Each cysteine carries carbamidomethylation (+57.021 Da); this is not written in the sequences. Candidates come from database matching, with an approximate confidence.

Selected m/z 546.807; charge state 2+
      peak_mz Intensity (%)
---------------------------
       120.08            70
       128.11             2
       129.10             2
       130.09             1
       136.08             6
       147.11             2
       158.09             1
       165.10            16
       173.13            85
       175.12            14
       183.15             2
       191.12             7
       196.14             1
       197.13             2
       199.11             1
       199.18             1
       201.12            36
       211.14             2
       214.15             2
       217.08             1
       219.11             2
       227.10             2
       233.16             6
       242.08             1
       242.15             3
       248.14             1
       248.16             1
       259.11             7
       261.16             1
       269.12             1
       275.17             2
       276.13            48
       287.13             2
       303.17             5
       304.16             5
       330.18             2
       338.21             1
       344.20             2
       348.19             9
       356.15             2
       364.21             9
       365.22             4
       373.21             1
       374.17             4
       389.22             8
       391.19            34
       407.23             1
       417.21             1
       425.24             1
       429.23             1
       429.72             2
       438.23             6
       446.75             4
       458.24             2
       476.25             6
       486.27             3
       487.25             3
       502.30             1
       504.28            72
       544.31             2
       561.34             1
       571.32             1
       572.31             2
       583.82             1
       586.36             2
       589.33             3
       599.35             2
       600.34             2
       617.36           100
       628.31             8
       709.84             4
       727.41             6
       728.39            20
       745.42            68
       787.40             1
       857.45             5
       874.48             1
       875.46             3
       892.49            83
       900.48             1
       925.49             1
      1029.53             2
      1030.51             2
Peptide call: SLFQILSER (prob. 99%)
PTMs: none
Molecular formula: C49H81N13O15
Share of listed intensity explained: 87%
Taxon: Homo sapiens
Measured neutral mass: 1091.599 Da
Order not shown by the fragments: S1-L2
Peak identities: 120.08 -> immonium F | 158.09 -> y1-17 | 173.13 -> a2 | 175.12 -> y1 | 201.12 -> b2 | 214.15 -> int. QI-28 | 217.08 -> int. SE | 233.16 -> int. LF-28 | 242.15 -> int. QI | 248.14 -> int. FQ-28 | 261.16 -> int. LF | 276.13 -> int. FQ | 287.13 -> y2-17 | 304.16 -> y2 | 330.18 -> b3-18 | 348.19 -> b3 | 364.21 -> y6-18^2 | 373.21 -> y6^2 | 374.17 -> y3-17 | 389.22 -> int. LFQ | 391.19 -> y3 | 438.23 -> y7-17^2 | 446.75 -> y7^2 | 458.24 -> b4-18 | 476.25 -> b4 | 486.27 -> y4-18 | 487.25 -> y4-17 | 502.30 -> int. LFQI | 504.28 -> y4 | 561.34 -> a5 | 571.32 -> b5-18 | 572.31 -> b5-17 | 589.33 -> b5 | 599.35 -> y5-18 | 600.34 -> y5-17 | 617.36 -> y5 | 727.41 -> y6-18 | 728.39 -> y6-17 | 745.42 -> y6 | 874.48 -> y7-18 | 875.46 -> y7-17 | 892.49 -> y7 | 900.48 -> b8-18

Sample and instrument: The specimen is from Homo sapiens. Frag. method: HCD.